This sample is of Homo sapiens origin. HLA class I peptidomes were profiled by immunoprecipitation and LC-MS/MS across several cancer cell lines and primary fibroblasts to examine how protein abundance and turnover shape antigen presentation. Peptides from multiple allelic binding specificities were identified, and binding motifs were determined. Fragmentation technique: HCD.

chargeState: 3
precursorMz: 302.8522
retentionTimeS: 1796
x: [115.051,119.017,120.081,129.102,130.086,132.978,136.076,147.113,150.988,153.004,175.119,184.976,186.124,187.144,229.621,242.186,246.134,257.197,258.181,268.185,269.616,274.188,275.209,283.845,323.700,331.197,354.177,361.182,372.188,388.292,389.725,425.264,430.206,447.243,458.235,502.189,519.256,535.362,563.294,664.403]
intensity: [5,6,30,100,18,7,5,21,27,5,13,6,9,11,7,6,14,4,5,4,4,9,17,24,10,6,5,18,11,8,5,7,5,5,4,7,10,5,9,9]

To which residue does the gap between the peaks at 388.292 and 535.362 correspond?
A gap of 147.070 fits phenylalanine (F), residue mass 147.068.

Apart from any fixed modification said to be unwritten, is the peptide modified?
No reportable modification.

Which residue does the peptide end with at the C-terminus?
K (lysine).

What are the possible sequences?
1. GGKEFLKK: 99%

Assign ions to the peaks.
| m/z | ion |
|---|---|
| 115.051 | b2 |
| 120.081 | F immonium |
| 129.102 | y1-H2O |
| 130.086 | y1-NH3 |
| 147.113 | y1 |
| 257.197 | y2-H2O |
| 258.181 | y2-NH3 |
| 268.185 | y4²⁺ |
| 275.209 | y2 |
| 283.845 | y7³⁺ |
| 323.700 | y5-H2O²⁺ |
| 354.177 | b4-H2O |
| 372.188 | b4 |
| 388.292 | y3 |
| 425.264 | y7²⁺ |
| 519.256 | b5 |
| 535.362 | y4 |
| 664.403 | y5 |